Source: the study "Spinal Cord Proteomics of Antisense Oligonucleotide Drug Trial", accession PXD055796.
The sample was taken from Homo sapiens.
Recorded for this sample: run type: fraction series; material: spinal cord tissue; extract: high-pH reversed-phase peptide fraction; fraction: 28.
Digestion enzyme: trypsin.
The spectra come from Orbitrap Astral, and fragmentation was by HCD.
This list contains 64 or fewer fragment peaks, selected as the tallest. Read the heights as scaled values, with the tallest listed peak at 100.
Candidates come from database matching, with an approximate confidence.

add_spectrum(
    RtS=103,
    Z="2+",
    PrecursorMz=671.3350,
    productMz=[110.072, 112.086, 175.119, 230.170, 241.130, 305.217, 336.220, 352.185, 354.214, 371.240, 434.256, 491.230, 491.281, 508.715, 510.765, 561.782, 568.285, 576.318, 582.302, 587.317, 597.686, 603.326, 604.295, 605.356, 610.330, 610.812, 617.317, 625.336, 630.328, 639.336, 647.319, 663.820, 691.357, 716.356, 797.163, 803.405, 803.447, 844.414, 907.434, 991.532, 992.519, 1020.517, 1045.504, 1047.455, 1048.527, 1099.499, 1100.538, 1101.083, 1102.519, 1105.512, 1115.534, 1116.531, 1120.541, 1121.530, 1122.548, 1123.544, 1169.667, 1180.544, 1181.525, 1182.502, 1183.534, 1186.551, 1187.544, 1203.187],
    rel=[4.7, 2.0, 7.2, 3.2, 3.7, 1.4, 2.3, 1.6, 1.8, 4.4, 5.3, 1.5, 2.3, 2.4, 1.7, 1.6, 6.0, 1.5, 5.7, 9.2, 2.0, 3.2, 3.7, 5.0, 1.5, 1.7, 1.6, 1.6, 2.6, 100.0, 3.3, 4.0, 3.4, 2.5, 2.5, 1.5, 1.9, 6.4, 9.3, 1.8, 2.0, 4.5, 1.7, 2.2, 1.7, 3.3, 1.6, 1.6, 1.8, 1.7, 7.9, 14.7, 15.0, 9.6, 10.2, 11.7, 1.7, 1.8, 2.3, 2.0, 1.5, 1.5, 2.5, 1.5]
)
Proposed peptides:
1. [TMTpro]-EGAESELM[Oxidation]R (fairly high)
Monoisotopic mass: 1340.6567 Da; Matched intensity: 48%; Protein's organism: Homo sapiens; Precursor neutral mass: 1340.655 Da; Order not fixed by the main ion series: A3-E4, S5-E6
Fragment matches: imm(R-17) = 112.086 | y1 = 175.119 | intact tag = 305.217 | y3-64 = 371.240 | b1 = 434.256 | b2 = 491.281 | y5-64 = 587.317 | p-64^2+ = 639.336 | b4 = 691.357 | y6-64 = 716.356 | y8-64 = 844.414 | b6 = 907.434 | a7 = 992.519 | b7 = 1020.517